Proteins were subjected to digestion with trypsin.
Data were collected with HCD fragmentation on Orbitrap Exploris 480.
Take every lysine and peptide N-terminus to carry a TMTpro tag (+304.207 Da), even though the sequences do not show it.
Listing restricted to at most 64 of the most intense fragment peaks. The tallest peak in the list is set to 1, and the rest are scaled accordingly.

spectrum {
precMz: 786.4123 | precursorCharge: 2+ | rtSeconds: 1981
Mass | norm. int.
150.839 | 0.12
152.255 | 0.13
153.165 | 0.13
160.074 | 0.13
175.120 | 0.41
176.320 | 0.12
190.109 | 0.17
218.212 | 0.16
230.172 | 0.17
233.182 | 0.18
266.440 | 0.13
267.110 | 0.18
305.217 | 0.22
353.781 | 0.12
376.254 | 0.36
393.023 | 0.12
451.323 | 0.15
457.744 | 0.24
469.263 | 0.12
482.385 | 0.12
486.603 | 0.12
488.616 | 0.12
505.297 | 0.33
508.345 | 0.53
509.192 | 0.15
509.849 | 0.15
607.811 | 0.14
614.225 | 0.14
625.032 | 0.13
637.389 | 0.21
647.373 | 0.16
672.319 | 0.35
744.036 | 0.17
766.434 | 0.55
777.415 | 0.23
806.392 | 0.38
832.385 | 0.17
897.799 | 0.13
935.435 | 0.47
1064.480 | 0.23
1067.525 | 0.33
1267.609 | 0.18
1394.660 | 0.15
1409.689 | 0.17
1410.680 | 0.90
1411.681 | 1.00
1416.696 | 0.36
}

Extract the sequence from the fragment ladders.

Precursor (2+) at m/z 786.4123: neutral mass 1570.810 Da.

The y series is read from the C-terminus and starts from water plus a proton (19.018):
y1 451.323: +432.305 = K(+304.21)
y2 508.345: +57.022 = G
y3 637.389: +129.044 = E
y4 766.434: +129.045 = E
y? 1067.525: +301.091 = a gap that may be D + W (this step gives no order)
The last y ion falls 504.29 short of MH+, which corresponds to a gap that may be A + E, after taking off the terminal +304.21 (this step gives no order)

b ladder, starting at 1.007 for a proton, read from the N-terminus:
b1 376.254: +375.247 = A with the terminal +304.21
b2 505.297: +129.043 = E
b? 806.392: +301.095 = a gap that may be D + W (this step gives no order)
b? 935.435: +129.043 = E
b? 1064.480: +129.045 = E
Last b ion to whole peptide (MH+, less water): 489.33 = a gap that may be G + K(+304.21) (this step gives no order)

Result: AE(301.095 Da)EEGK, incomplete where a mass is shown.

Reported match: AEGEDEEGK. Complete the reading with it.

301.095 = GED (calculated 301.091)
The peptide's calculated mass is 1570.797 Da.

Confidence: secure
Interpreted peaks: 305.217 (intact tag); 376.254 (b1); 451.323 (y1); 505.297 (b2); 508.345 (y2); 637.389 (y3); 766.434 (y4); 806.392 (b5); 935.435 (b6); 1064.480 (b7); 1067.525 (y7)